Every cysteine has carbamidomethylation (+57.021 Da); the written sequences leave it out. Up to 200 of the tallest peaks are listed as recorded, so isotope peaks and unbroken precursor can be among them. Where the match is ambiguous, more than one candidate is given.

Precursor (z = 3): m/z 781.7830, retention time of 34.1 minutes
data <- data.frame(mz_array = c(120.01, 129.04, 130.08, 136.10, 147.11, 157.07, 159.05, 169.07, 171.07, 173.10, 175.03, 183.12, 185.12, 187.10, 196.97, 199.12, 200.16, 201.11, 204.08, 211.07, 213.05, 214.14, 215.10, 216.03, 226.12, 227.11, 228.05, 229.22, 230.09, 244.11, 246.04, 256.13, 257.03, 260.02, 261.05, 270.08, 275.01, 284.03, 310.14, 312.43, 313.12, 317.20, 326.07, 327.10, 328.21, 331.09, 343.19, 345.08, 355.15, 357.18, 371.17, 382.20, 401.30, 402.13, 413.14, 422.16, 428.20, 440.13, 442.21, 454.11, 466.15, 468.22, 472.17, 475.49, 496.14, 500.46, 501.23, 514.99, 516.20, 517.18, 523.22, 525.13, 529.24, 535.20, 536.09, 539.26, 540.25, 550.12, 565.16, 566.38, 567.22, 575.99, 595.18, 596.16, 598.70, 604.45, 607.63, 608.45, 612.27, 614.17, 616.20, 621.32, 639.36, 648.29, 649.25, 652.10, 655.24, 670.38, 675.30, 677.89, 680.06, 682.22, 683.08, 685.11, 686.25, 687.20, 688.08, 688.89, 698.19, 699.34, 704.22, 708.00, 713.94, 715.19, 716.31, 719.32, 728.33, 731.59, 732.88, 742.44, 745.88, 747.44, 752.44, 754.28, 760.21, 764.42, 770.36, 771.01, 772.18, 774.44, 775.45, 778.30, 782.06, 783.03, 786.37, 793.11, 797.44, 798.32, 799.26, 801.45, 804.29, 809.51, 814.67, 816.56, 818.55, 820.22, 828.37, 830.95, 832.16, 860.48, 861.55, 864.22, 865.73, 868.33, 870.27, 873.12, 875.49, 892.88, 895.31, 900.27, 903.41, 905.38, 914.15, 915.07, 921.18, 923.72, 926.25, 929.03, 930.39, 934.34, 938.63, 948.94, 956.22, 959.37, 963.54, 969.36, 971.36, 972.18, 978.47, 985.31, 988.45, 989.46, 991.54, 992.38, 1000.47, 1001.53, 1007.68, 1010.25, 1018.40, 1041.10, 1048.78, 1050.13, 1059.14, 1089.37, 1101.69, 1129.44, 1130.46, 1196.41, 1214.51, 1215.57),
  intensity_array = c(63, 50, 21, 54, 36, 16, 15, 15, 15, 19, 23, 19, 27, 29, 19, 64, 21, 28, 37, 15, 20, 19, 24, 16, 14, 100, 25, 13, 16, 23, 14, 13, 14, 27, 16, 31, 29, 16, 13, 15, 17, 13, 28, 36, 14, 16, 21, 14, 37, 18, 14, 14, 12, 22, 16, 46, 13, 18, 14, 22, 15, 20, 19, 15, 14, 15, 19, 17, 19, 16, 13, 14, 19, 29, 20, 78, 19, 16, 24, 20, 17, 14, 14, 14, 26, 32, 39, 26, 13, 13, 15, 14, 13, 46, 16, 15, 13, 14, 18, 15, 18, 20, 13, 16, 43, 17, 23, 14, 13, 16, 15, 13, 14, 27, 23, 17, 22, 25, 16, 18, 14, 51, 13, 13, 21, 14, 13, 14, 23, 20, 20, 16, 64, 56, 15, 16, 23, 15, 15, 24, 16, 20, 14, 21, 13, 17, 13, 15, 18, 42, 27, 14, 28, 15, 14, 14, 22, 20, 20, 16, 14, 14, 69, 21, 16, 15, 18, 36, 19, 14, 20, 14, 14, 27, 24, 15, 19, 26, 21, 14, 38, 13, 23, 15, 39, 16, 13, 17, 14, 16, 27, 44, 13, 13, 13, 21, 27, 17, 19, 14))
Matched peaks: {"120.01": "immonium F", "129.04": "y1-H2O", "147.11": "y1", "199.12": "a2", "204.08": "y2", "227.11": "b2", "275.01": "y3", "327.10": "b6++", "422.16": "y4", "535.20": "y5", "648.29": "y6", "649.25": "y6 isotope", "708.00": "y13++", "742.44": "b13++", "747.44": "y7", "860.48": "y8", "861.55": "y8 isotope", "988.45": "y9", "989.46": "y9 isotope", "1000.47": "b9", "1001.53": "b9 isotope", "1059.14": "y19++"}
Best hit: ILVAQKFEAEPEQLVLIFAGK
How sure: 99%
Modified residues: none
Calculated mass: 2342.3250 Da
Backbone bonds with an ion: 13 of 20
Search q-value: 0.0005
Protein: Ubiquilin-like protein (Ubqn, Q9VWD9)
Organism: Drosophila melanogaster
Neutral mass: 2342.327 Da
Order taken from the database: V3-K6, F7-E8, E10-E12

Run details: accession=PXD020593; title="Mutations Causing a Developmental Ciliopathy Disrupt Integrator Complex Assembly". Organisms in this study: Drosophila melanogaster and Homo sapiens. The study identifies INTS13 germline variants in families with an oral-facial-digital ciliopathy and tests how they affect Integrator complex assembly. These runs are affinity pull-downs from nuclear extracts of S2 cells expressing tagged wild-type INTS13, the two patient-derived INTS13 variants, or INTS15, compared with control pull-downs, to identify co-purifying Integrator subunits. The sample: strain: S2. The peptides result from digestion with trypsin. The peptides were measured on Orbitrap Fusion. Fragment tolerance: 0.5 m/z.